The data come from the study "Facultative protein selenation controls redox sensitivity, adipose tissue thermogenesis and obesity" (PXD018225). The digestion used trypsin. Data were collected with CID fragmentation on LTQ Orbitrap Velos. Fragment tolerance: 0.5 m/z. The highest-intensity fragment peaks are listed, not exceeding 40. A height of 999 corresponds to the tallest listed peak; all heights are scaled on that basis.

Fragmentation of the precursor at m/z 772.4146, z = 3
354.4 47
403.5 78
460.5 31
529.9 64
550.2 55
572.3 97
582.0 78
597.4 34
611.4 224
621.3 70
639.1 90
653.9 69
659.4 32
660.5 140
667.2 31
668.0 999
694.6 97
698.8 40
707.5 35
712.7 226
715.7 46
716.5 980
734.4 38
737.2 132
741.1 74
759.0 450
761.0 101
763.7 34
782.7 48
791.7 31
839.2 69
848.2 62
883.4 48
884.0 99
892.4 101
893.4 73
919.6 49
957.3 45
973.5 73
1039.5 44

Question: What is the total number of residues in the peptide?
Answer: 17 amino acid residues.

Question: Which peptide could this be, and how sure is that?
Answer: (tmt)-HLLNVINENFGTLAFC(nem)R
Confidence in the match: very strong, 99%
Next best: none found

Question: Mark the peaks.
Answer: 550.2: y3 | 621.3: y4 | 734.4: y5 | 892.4: y7 | 1039.5: y8 | 698.8: y11(2+) | 707.5: b4 | 354.4: b4(2+) | 919.6: b6 | 460.5: b6(2+) | 582.0: b8(2+) | 639.1: b9(2+) | 712.7: b10(2+) | 741.1: b11(2+) | 791.7: b12(2+) | 848.2: b13(2+) | 883.4: b14(2+) | 957.3: b15(2+) | 716.5: y5-H2O | 893.4: y7 iso1

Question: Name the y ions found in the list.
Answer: y3, y4, y5, y7, y8 and y11.

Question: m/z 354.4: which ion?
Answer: Peak at m/z 354.4, assigned b4(2+): the first 4 residues (HLLN), charge 2+.

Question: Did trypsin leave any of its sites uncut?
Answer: No missed cleavages.